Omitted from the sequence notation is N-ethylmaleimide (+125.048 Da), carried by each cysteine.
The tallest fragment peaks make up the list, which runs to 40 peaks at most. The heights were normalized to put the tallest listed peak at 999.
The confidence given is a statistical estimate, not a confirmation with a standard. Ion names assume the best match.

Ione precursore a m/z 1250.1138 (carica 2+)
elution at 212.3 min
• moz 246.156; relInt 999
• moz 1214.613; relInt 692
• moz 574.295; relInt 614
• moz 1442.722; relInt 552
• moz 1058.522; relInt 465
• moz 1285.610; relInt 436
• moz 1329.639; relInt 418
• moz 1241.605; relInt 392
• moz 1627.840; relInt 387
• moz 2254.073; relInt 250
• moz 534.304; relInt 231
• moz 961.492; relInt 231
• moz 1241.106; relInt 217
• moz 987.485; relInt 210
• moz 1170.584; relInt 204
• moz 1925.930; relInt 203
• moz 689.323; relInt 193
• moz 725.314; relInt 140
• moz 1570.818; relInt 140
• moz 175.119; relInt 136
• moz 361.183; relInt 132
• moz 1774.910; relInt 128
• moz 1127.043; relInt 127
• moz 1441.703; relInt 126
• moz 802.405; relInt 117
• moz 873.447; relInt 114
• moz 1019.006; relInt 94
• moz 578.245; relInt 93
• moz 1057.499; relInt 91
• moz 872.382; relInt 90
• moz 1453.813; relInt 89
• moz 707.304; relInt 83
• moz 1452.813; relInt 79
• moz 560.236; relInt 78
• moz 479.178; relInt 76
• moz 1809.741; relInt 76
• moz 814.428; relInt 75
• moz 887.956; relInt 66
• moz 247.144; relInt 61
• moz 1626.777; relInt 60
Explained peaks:
175.119: y1
246.156: y2
247.144: b2
361.183: y3
479.178: internal FSED
560.236: b5-18
574.295: y5
578.245: b5
689.323: y6
707.304: b6-18
725.314: b6
802.405: y7
814.428: y16^2
872.382: b7
873.447: y8
887.956: y17^2
961.492: y18^2
987.485: y9
1019.006: y19^2
1057.499: b9
1058.522: y10
1127.043: y21^2
1170.584: b10
1214.613: y12
1241.106: precursor-18^2
1241.605: precursor-17^2
1285.610: b11
1329.639: y13
1441.703: b13
1442.722: y14
1570.818: y15
1626.777: b15
1627.840: y16
1774.910: y17
1925.930: b18
2254.073: b21
Proposed peptide: VFSEDFFGKLDGVANALDNVDAR
Conf.: confident
Modifications: none; Calculated mass: 2498.2078 Da; Error: +2.1 ppm; Bonds covered: 18 of 22; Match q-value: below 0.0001; Source protein: E1 ubiquitin-activating enzyme (Uba1, Q8T0L3); Position in protein: 694-716; Species: Drosophila melanogaster; Observed mass: 2498.213 Da; Order not fixed by the main ion series: V1-F2, S3-E4, G12-V13, N19-V20

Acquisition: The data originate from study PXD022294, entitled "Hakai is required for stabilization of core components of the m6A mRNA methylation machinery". Sample: Drosophila melanogaster. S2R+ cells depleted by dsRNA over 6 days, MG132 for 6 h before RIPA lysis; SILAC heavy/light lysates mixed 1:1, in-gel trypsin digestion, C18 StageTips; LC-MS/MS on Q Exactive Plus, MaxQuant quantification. Conditions of this sample: strain: S2R+; material: cells; genotype: control knockdown (lacZ dsRNA). enzyme=trypsin. The measurements used Q Exactive Plus as the mass spectrometer and HCD for fragmentation.